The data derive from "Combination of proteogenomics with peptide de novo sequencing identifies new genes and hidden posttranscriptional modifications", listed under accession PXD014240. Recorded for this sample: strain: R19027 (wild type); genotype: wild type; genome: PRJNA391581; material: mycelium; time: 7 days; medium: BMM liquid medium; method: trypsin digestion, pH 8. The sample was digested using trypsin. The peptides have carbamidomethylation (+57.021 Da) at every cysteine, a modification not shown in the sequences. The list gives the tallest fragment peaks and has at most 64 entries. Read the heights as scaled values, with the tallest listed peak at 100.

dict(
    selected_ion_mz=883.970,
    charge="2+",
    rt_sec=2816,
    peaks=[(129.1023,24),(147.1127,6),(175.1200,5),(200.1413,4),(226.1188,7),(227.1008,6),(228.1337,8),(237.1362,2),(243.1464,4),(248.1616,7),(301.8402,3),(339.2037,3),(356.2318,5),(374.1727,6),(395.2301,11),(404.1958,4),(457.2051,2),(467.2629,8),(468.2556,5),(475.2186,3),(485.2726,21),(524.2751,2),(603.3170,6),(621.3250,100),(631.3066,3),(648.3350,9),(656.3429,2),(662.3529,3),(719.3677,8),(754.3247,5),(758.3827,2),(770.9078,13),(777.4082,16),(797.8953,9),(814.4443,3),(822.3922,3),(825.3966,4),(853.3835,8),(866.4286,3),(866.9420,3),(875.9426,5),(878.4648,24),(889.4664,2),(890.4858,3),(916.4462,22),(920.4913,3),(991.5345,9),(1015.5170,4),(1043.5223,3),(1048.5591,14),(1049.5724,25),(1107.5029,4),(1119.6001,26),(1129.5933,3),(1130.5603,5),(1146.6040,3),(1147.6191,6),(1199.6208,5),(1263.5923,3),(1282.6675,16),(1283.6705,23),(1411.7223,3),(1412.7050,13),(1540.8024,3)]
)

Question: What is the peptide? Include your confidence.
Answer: {"LNKEYAGITGVPEFTK": "99%"}

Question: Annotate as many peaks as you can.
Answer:
| m/z | ion |
|---|---|
| 129.1023 | y1-H2O |
| 147.1127 | y1 |
| 200.1413 | a2 |
| 227.1008 | internal-PE |
| 228.1337 | b2 |
| 243.1464 | internal-NK |
| 248.1616 | y2 |
| 339.2037 | b3-NH3 |
| 356.2318 | b3 |
| 374.1727 | internal-PEF |
| 395.2301 | y3 |
| 467.2629 | b4-H2O |
| 475.2186 | internal-PEFT |
| 485.2726 | b4 |
| 524.2751 | y4 |
| 603.3170 | y5-H2O |
| 621.3250 | y5 |
| 631.3066 | b5-NH3 |
| 648.3350 | b5 |
| 719.3677 | b6 |
| 758.3827 | b7-H2O |
| 777.4082 | y7 |
| 878.4648 | y8 |
| 889.4664 | b8 |
| 991.5345 | y9 |
| 1048.5591 | y10 |
| 1119.6001 | y11 |
| 1129.5933 | b11-NH3 |
| 1146.6040 | b11 |
| 1282.6675 | y12 |
| 1283.6705 | y12 iso1 |
| 1411.7223 | y13 |

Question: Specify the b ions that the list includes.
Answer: b2, b3, b4, b5, b6, b8 and b11.